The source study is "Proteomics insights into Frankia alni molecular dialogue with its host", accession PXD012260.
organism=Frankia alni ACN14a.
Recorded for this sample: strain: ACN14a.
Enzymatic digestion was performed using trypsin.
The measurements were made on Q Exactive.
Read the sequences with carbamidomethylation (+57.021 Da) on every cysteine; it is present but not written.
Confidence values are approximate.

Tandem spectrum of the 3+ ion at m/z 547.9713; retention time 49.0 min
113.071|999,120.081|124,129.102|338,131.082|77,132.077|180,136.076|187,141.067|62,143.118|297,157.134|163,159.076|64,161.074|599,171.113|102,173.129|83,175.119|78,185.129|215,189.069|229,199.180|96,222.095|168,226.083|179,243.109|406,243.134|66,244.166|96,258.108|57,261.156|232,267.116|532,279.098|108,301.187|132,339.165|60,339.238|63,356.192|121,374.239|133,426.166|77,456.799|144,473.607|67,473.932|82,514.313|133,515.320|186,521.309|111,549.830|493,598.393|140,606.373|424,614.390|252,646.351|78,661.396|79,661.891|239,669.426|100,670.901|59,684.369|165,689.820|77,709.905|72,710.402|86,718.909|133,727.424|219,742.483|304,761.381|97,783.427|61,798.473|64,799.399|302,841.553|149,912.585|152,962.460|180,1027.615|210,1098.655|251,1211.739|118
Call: GMNQLADAVKVTLGPK
P(correct): 99%
Mods: none | Error: +0.1 ppm | Bonds covered: 11 of 15 | Organism: Frankia alni | Residues the ladder does not order: G1-M2, N3-Q4, T12-L13, P15-K16
Assignments: 129.102 y1-H2O; 161.074 a2; 189.069 b2; 244.166 y2; 258.108 internal ADA; 301.187 y3; 356.192 internal NQL; 456.799 y9^2; 514.313 y10^2; 515.320 y5; 549.830 y11^2; 606.373 y12^2; 614.390 y6; 661.396 y13-H2O^2; 661.891 y13-NH3^2; 718.909 y14-NH3^2; 727.424 y14^2; 742.483 y7; 841.553 y8; 912.585 y9; 1027.615 y10; 1098.655 y11; 1211.739 y12